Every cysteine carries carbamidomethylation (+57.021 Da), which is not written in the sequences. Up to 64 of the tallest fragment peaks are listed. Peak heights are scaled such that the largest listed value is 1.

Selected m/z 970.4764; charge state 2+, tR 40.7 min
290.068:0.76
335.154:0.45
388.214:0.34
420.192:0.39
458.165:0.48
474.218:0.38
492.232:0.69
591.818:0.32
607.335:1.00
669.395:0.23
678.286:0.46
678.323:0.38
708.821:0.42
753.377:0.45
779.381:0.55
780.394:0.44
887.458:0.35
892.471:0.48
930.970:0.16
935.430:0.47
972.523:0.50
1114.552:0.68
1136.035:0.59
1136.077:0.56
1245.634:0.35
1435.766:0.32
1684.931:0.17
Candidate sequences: {"FWALCEQLIGDPTPHR": "60%"}
Identified fragments:
- 607.34: y5
- 779.38: y7
- 892.47: y8
- 1245.63: y11-NH3

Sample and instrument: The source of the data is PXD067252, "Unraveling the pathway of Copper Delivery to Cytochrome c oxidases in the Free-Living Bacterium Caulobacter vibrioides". Taxonomy: Caulobacter vibrioides NA1000. Sample conditions: strain: NA1000; material: whole cells. The peptides result from digestion with trypsin. Instrument: timsTOF Pro.